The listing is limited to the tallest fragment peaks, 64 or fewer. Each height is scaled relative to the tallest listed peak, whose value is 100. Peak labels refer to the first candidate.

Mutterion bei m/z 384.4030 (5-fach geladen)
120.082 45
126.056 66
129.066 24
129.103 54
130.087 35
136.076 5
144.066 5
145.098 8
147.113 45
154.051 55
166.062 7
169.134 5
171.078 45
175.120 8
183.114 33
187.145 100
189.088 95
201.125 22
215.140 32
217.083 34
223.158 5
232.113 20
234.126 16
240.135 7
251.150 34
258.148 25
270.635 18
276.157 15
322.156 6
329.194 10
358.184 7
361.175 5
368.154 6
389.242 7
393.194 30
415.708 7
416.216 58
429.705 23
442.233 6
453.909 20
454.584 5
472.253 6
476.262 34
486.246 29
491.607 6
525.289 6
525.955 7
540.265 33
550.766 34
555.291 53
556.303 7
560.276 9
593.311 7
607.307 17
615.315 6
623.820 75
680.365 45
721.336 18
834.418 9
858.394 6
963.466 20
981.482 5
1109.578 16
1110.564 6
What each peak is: 147.113 is y1 +K; 276.157 is y2 +E; 389.242 is y3 +L; 1109.578 is y10; 555.291 is y10(2+); 623.820 is y11(2+) +H; 416.216 is y11(3+); 680.365 is y12(2+) +L; 453.909 is y12(3+); 491.607 is y13(3+) +I; 525.289 is y14(3+) +T; 217.083 is b2 +SE; 129.103 is y1-H2O; 130.087 is y1-NH3; 258.148 is y2-H2O; 189.088 is a2; 358.184 is int. GGSR
Match: SEGATILHGGSRPEHLEK (confident)
Mods: none | Precursor error: +4.3 ppm | Explained intensity: 40% | Backbone bonds with an ion: 9 of 17 | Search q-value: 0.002 | Protein's organism: Arabidopsis thaliana | Residues the ladder does not order: S1-E2, G3-A4, G9-H15

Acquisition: Species of origin: Arabidopsis thaliana. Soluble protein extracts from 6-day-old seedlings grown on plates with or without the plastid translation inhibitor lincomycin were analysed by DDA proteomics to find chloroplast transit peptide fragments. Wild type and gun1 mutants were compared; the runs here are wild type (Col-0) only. Recorded for this sample: strain: Col-0; genotype: wild type; material: seedlings (cotyledons); treatment: lincomycin; time: 6 days after sowing; extract: soluble protein fraction. Proteolysis was carried out with trypsin. Acquired on Q Exactive.